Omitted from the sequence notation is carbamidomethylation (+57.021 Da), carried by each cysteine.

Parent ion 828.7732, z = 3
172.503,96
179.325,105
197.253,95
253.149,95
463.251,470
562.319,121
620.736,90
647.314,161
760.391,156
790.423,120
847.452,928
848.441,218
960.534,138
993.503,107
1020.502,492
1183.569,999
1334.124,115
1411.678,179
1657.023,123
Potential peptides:
1) FLRDDLPYYVELLGEVVSQTK	0.99
PTMs: none | Elemental formula: C115H178N26O35 | Precursor mass error: +1.2 ppm | Explained intensity: 78% | Bonds covered: 10 of 20 | Protein: Cytochrome b-c1 complex subunit 2, mitochondrial (BJF96_g4910, A0A2J8D2Q4) | Taxon: Verticillium dahliae | Precursor neutral mass: 2483.298 Da | Specificity: one end was not made by the enzyme
Annotated peaks: 463.251 -> y4; 562.319 -> y5; 647.314 -> b5; 760.391 -> b6; 790.423 -> y7; 847.452 -> y8; 960.534 -> y9; 1020.502 -> b8; 1183.569 -> b9; 1411.678 -> b11

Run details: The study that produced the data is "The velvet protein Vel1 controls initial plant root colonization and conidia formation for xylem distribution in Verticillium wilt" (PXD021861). The material is from Verticillium dahliae JR2. Digestion enzyme: trypsin. Instrument used: Q Exactive HF. Processing: isotope clusters collapsed and converted to charge 1; other peaks left as measured.